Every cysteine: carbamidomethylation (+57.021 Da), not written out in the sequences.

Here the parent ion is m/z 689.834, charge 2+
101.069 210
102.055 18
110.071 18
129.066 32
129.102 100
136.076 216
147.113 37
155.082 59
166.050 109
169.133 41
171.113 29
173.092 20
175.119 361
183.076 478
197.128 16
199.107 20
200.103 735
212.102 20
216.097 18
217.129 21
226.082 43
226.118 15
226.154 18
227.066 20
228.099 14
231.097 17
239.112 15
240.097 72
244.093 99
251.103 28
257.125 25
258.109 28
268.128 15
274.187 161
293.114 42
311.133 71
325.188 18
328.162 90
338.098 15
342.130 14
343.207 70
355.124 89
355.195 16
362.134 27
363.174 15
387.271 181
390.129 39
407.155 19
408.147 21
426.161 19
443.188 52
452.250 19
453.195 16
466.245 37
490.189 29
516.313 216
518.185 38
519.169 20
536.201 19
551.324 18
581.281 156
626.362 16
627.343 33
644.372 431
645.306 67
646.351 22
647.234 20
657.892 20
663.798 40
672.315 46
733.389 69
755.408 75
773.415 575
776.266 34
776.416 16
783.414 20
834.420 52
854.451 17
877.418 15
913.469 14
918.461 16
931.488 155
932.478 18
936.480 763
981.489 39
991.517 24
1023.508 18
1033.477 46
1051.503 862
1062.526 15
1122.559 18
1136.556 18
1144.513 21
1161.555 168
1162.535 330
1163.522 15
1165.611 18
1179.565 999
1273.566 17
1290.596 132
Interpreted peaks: 175.119 y1 +R | 274.187 y2 +V | 387.271 y3 +L | 516.313 y4 +E | 644.372 y5 +Q | 773.415 y6 +E | 936.480 y7 +Y | 1051.503 y8 +D | 1179.565 y9 +Q | 200.103 b2 +AQ | 328.162 b3 +Q | 443.188 b4 +D | 626.362 y5-H2O | 627.343 y5-NH3 | 755.408 y6-H2O | 918.461 y7-H2O | 1161.555 y9-H2O | 1162.535 y9-NH3 | 581.281 y9-H2O²⁺ | 1290.596 y10-NH3 | 645.306 y10-H2O²⁺ | 183.076 b2-NH3 | 311.133 b3-NH3 | 426.161 b4-NH3 | 216.097 int QD-CO | 240.097 int EQ-H2O | 244.093 int QD | 257.125 int QQ | 258.109 int EQ | 293.114 int YE | 407.155 int QDY | 536.201 int QDYE | 102.055 Imm-E | 136.076 Imm-Y
Likeliest peptide: AQQDYEQELVR
Posterior probability: 99%
Mods: none
Explained intensity: 77%
Backbone bonds with an ion: 9 of 10
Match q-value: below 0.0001
From protein: Nucleoprotein TPR/MLP1 domain-containing protein (SMACR_00642, A0A8S8ZY40)

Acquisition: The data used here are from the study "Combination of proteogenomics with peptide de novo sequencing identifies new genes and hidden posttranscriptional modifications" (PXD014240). Material from Sordaria macrospora was analysed. Sample details: strain: R19027 (wild type); genotype: wild type; genome: PRJNA391581; material: mycelium; time: 7 days; medium: BMM liquid medium; method: trypsin digestion, pH 8. The peptides result from digestion with trypsin.